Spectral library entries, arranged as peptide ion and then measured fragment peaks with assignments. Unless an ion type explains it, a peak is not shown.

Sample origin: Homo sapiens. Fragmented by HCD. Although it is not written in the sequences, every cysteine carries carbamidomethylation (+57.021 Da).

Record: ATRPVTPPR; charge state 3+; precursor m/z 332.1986
112.087 | 52 = immonium R-NH3 / 145.097 | 69 = a(2)
157.108 | 29 = y(1)-H2O / 158.092 | 30 = y(1)-NH3
173.092 | 45 = b(2) / 173.128 | 28 = internal-VT-CO
175.119 | 381 = y(1) / 185.116 | 215 = y(3)++
201.124 | 22 = internal-VT / 255.145 | 89 = y(2)-NH3
272.172 | 367 = y(2) / 313.685 | 44 = b(6)++
329.194 | 219 = b(3) / 351.216 | 42 = y(3)-H2O
352.194 | 68 = y(3)-NH3 / 369.225 | 999 = y(3)
411.751 | 166 = y(7)++ / 453.270 | 128 = y(8)-H2O++
454.281 | 50 = internal-TRPV / 462.274 | 596 = y(8)++
470.271 | 168 = y(4) / 497.319 | 266 = a(5)
525.314 | 545 = b(5) / 569.343 | 21 = y(5)
608.356 | 60 = b(6)-H2O / 626.361 | 104 = b(6)
666.391 | 80 = y(6)
Assignment confidence: 99%

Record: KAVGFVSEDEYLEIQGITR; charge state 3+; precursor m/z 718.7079
120.082 | 27 = immonium F / 136.076 | 636 = immonium Y
175.120 | 241 = y(1) / 242.153 | 43 = internal-IQ
243.135 | 181 = internal-LE / 245.078 | 57 = internal-ED
259.143 | 103 = y(2)-NH3 / 276.168 | 293 = y(2)
278.664 | 41 = y(5)-H2O++ / 304.167 | 49 = internal-VGF
338.218 | 49 = b(4)-H2O / 446.274 | 725 = y(4)
557.311 | 84 = y(5)-NH3 / 574.333 | 725 = y(5)
602.373 | 166 = b(6) / 613.291 | 63 = b(11)++
687.416 | 899 = y(6) / 798.445 | 90 = y(7)-H2O
816.462 | 999 = y(7) / 929.542 | 405 = y(8)
933.473 | 89 = b(9) / 1062.514 | 492 = b(10)
1225.574 | 417 = b(11) / 1467.712 | 65 = b(13)
Assignment confidence: 99%

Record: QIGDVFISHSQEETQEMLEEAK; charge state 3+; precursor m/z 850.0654
214.154 | 877 = a(2) / 218.149 | 453 = y(2)
225.123 | 383 = b(2)-NH3 / 329.181 | 297 = y(3)-H2O
347.194 | 236 = y(3) / 396.186 | 473 = b(4)-H2O
397.170 | 999 = b(4)-NH3 / 476.234 | 391 = y(4)
496.239 | 514 = b(5)-NH3 / 589.317 | 379 = y(5)
643.312 | 300 = b(6)-NH3 / 720.355 | 489 = y(6)
755.406 | 245 = b(7)-H2O / 832.379 | 216 = y(7)-NH3
842.435 | 347 = b(8)-H2O / 844.061 | 774 = precursor-H2O+++
844.874 | 315 = y(14)++ / 888.381 | 415 = y(15)++
905.912 | 237 = b(16)-H2O++ / 906.410 | 366 = b(16)-NH3++
944.933 | 260 = y(16)++ / 960.433 | 268 = y(8)-NH3
977.458 | 287 = y(8) / 1009.958 | 203 = y(17)-NH3++
1018.464 | 491 = y(17)++ / 1067.999 | 280 = y(18)++
1078.505 | 485 = y(9) / 1154.021 | 783 = y(20)++
1207.551 | 276 = y(10) / 1336.575 | 258 = y(11)
1551.673 | 363 = y(13)
Assignment confidence: 99%